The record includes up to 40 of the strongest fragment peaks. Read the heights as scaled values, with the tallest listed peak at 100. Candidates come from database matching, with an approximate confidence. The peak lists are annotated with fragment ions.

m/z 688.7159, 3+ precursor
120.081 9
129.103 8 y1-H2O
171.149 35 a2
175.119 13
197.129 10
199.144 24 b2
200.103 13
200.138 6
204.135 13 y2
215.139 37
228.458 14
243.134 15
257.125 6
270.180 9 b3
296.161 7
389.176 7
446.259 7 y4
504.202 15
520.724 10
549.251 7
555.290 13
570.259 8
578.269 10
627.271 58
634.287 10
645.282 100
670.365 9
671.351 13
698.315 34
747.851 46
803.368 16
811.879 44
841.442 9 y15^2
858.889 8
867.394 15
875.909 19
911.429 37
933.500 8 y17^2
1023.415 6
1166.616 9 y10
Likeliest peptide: VVALSELSVHNENLLLEGK
Confidence: highly likely, 90%
Other possibilities: none found
PTMs: none
Calculated monoisotopic mass: 2063.1263 Da
Intensity explained: 16%
Cleavages seen: 6 of 18
Source protein: Nesprin-1 (SYNE1, Q8NF91)
Species: Homo sapiens
Order not shown by the fragments: S5-V9, H10-L15, L16-E17, G18-K19

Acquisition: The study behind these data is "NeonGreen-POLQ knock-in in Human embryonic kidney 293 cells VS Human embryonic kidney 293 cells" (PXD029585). Sampled organism(s): Homo sapiens. Sample conditions: strain: HEK-293T; material: nuclear extract; extract: mNeonGreen-Trap immunoprecipitation. The digesting enzyme was trypsin. The peptide ions were fragmented by HCD; the mass spectrometer was Orbitrap Exploris 480.